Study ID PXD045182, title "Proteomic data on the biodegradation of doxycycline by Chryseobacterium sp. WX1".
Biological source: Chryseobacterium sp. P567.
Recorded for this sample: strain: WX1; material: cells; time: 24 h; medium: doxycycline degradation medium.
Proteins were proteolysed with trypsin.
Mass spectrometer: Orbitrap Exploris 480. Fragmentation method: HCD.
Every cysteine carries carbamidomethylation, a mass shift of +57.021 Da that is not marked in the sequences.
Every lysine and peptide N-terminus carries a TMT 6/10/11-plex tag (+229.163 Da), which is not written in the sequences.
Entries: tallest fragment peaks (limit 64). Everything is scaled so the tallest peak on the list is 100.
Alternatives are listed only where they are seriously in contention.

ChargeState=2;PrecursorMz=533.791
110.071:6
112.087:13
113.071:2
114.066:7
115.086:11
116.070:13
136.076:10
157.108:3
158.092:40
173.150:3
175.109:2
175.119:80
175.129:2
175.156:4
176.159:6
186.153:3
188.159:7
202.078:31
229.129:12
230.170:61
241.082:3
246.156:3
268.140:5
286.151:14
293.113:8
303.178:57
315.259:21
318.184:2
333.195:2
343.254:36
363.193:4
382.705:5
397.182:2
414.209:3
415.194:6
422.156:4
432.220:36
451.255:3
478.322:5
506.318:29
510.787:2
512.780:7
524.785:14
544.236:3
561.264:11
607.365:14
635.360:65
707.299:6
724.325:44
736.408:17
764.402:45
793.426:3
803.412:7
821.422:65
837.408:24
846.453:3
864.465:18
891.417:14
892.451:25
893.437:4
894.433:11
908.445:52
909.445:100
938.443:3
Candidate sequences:
1. LYEEGAR (0.99)
Mods: only the fixed ones | Molecular formula: C44[13C]4H76N11[15N]O15 | Calculated mass: 1065.5658 Da | Bonds covered: 6 of 6 | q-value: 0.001 | Residues the ladder does not order: none
Annotated peaks:
imm. R-NH3 112.087
imm. Y 136.076
y_1-H2O 157.108
y_1-NH3 158.092
y_1 175.119
y_2-NH3 229.129
cleaved tag 230.170
y_2 246.156
y_3-NH3 286.151
internal YE 293.113
y_3 303.178
a_1 315.259
b_1 343.254
y_4-H2O 414.209
y_4-NH3 415.194
internal YEE 422.156
y_4 432.220
a_2 478.322
b_2 506.318
p-H2O++ 524.785
y_5-NH3 544.236
y_5 561.264
a_3 607.365
b_3 635.360
y_6-NH3 707.299
y_6 724.325
a_4 736.408
b_4 764.402
a_5 793.426
b_5-H2O 803.412
b_5 821.422